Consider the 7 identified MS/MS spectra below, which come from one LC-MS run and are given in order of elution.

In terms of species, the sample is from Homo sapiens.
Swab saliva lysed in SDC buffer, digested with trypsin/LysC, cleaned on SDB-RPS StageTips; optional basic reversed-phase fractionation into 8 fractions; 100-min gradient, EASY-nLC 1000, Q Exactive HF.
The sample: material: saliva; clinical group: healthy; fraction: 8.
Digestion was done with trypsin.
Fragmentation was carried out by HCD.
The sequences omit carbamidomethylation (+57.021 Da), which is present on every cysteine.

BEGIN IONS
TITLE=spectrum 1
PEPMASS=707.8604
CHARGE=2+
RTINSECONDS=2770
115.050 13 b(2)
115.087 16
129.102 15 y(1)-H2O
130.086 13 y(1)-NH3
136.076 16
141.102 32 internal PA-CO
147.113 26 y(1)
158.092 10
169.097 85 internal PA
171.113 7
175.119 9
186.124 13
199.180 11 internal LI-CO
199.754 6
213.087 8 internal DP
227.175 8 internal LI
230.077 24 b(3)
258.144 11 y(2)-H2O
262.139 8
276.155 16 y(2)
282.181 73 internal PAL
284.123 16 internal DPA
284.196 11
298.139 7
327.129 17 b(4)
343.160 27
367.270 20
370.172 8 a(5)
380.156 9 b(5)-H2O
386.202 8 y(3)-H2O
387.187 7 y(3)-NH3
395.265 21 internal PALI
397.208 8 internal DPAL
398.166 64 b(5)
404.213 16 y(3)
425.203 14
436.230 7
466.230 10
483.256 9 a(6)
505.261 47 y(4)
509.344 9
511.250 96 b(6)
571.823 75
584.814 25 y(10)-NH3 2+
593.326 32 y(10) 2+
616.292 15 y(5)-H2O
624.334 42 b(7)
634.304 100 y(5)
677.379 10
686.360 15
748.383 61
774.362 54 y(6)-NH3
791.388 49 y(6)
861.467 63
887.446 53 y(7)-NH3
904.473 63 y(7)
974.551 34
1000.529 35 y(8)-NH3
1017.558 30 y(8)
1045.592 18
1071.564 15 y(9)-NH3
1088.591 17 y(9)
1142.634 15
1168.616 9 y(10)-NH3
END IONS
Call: GGDPALIR[+0.9840]ETQEK
Confidence: very high
Other contenders: none
Chemical formula: C59H99N17O23; Calculated monoisotopic mass: 1413.7100 Da; Precursor error: -2.6 ppm; Matched intensity: 71%; Protein: Serine--tRNA ligase, cytoplasmic (SARS1, P49591); Residues: 13-25; Neutral mass: 1413.706 Da; Stretches of unproven order: none

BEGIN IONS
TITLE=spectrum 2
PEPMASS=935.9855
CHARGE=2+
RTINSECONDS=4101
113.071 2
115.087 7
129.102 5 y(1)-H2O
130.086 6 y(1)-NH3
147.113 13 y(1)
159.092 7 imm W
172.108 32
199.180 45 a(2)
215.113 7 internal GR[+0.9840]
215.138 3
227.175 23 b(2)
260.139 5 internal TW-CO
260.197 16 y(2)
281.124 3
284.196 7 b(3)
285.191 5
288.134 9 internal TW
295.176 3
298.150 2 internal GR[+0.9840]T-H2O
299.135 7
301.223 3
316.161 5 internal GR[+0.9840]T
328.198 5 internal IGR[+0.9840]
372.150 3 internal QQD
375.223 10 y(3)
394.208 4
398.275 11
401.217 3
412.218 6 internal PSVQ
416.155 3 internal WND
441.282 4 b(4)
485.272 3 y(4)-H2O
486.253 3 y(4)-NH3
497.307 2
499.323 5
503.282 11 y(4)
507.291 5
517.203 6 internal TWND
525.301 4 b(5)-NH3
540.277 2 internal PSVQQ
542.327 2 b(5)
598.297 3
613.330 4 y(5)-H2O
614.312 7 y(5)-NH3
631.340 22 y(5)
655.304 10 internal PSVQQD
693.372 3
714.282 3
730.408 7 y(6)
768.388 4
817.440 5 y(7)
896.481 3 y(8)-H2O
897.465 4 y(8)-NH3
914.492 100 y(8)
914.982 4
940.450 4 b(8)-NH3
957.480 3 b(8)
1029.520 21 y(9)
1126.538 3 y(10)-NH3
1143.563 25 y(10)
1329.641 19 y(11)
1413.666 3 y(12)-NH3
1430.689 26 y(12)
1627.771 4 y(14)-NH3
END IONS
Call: LIGR[+0.9840]TWNDPSVQQDIK
Confidence: very high
Other contenders: none
Chemical formula: C82H131N23O27; Calculated monoisotopic mass: 1869.9585 Da; Precursor error: -1.1 ppm; Matched intensity: 81%; Protein: Endoplasmic reticulum chaperone BiP (HSPA5, P11021); Residues: 98-113; Neutral mass: 1869.956 Da; Stretches of unproven order: none

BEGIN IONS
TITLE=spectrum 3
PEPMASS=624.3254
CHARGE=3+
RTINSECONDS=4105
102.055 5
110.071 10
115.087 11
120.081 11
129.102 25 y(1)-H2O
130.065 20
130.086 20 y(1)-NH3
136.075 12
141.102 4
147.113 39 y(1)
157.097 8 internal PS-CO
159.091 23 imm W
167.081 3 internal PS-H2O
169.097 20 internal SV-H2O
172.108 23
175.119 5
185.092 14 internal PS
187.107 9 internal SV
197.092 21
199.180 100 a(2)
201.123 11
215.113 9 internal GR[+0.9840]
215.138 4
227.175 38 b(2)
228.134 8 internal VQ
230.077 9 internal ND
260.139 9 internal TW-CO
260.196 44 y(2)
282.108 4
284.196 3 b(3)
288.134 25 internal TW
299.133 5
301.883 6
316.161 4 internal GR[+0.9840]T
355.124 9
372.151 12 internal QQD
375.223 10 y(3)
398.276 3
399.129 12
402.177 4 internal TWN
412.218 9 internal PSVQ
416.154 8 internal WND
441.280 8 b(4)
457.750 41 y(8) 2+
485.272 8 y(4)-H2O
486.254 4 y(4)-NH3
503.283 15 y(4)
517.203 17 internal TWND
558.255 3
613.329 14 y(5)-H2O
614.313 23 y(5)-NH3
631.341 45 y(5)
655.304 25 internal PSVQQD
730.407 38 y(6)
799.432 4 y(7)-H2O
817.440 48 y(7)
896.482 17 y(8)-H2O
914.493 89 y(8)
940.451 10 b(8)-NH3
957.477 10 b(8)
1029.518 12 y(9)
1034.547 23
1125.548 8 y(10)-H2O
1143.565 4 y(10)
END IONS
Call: LIGR[+0.9840]TWNDPSVQQDIK
Confidence: high
Other contenders: none
Chemical formula: C82H131N23O27; Calculated monoisotopic mass: 1869.9585 Da; Precursor error: -2.2 ppm; Matched intensity: 81%; Protein: Endoplasmic reticulum chaperone BiP (HSPA5, P11021); Residues: 98-113; Neutral mass: 1869.954 Da; Stretches of unproven order: T5-W6

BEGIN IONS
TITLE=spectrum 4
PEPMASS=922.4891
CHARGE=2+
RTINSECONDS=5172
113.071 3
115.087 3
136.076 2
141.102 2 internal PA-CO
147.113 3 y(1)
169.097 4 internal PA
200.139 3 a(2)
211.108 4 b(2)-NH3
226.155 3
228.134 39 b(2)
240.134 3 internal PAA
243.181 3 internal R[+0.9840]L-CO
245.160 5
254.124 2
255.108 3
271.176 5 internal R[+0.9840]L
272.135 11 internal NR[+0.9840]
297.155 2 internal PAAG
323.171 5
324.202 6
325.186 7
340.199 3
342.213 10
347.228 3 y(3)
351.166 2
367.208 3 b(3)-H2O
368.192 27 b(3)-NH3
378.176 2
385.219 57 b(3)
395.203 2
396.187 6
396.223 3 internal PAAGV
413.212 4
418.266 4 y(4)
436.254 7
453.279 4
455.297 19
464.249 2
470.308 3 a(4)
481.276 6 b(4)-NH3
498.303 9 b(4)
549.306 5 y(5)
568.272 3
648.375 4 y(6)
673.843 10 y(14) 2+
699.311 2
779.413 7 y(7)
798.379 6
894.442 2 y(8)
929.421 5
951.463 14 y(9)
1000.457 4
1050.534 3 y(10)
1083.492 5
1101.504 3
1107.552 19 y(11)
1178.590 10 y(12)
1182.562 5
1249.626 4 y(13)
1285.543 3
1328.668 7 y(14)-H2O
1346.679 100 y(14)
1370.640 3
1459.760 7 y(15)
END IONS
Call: LNR[+0.9840]LPAAGVGDMVMATVK
Confidence: very high
Other contenders: none
Chemical formula: C79H138N22O24S2; Calculated monoisotopic mass: 1842.9696 Da; Precursor error: -3.2 ppm; Matched intensity: 73%; Protein: Large ribosomal subunit protein uL14 (RPL23, P62829); Residues: 49-66; Neutral mass: 1842.964 Da; Stretches of unproven order: L1-N2, T16-V17

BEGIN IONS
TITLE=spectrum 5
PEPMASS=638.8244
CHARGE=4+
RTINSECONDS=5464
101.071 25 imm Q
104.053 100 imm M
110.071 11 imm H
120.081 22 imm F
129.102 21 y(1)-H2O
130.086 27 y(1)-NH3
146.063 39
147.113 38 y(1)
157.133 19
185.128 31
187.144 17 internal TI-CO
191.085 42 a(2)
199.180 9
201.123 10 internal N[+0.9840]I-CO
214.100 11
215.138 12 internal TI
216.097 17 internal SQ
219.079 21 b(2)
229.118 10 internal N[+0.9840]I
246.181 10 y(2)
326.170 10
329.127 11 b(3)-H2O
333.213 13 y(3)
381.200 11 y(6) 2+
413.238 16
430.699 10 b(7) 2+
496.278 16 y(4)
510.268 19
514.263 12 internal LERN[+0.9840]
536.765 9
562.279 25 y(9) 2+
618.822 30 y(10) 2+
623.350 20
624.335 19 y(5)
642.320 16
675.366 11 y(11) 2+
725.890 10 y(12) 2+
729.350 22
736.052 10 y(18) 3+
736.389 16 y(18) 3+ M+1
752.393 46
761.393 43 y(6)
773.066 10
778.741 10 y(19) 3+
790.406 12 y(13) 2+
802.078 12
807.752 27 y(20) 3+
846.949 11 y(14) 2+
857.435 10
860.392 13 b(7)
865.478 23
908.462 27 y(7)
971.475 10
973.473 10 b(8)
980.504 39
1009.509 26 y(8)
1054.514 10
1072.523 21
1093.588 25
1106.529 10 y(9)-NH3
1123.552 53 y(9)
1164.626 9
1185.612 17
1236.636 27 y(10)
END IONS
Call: MSQLERN[+0.9840]IETIINTFHQYSVK
Confidence: very high
Other contenders: none
Chemical formula: C112H178N30O36S; Calculated monoisotopic mass: 2551.2741 Da; Precursor error: -2.2 ppm; Matched intensity: 65%; Protein: Protein S100-A9 (S100A9, P06702); Residues: 5-25; Neutral mass: 2551.268 Da; Stretches of unproven order: L4-N7

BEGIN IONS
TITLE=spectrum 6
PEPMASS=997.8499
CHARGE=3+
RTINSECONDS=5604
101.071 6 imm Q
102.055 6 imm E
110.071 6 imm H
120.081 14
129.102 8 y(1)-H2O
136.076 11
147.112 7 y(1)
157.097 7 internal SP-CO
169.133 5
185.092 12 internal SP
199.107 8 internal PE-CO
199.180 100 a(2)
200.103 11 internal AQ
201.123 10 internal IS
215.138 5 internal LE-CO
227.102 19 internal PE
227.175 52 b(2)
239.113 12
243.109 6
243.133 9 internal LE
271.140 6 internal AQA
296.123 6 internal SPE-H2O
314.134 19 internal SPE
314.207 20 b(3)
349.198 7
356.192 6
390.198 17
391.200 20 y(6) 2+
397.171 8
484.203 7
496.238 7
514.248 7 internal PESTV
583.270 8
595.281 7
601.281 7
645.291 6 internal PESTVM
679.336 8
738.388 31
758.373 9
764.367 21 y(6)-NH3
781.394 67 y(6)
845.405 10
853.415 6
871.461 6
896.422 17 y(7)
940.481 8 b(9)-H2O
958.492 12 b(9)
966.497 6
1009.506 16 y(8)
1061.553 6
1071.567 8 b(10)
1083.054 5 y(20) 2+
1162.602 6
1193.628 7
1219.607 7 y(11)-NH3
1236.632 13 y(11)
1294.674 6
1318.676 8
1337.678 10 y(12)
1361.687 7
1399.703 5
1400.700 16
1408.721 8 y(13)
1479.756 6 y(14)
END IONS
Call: LISPESTVMLLEAQAATGGIIDPHRN[+0.9840]EK
Confidence: high
Other contenders: none
Chemical formula: C129H215N35O44S; Calculated monoisotopic mass: 2990.5383 Da; Precursor error: -3.5 ppm; Matched intensity: 68%; Protein: Desmoplakin (DSP, P15924); Residues: 2039-2066; Neutral mass: 2990.528 Da; Stretches of unproven order: P4-V8, L11-Q14, G18-I20, P23-E27

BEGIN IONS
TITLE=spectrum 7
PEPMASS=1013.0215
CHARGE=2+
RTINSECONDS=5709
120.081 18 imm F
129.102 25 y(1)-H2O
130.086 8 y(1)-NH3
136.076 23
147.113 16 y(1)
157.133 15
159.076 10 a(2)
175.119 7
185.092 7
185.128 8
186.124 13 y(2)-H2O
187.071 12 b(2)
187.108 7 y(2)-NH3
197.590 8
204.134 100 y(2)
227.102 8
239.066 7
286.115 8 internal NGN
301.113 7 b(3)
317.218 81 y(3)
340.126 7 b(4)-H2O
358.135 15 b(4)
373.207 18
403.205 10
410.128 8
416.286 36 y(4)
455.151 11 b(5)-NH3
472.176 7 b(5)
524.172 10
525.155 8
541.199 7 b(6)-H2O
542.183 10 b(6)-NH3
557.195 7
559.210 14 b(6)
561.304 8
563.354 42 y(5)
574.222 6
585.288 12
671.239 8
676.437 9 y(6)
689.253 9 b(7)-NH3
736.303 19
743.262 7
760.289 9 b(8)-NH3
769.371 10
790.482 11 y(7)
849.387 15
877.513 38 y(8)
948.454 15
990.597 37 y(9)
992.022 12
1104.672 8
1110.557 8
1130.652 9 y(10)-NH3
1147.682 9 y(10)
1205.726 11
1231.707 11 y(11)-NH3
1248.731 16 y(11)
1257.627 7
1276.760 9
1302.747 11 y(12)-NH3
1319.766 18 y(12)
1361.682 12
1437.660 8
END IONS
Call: DANGNSFATR[+0.9840]LSNIFVIGK
Confidence: very high
Other contenders: none
Chemical formula: C89H141N25O29; Calculated monoisotopic mass: 2024.0327 Da; Precursor error: -2.1 ppm; Matched intensity: 67%; Protein: Small ribosomal subunit protein eS4, X isoform (RPS4X, P62701); Residues: 212-230; Neutral mass: 2024.028 Da; Stretches of unproven order: D1-A2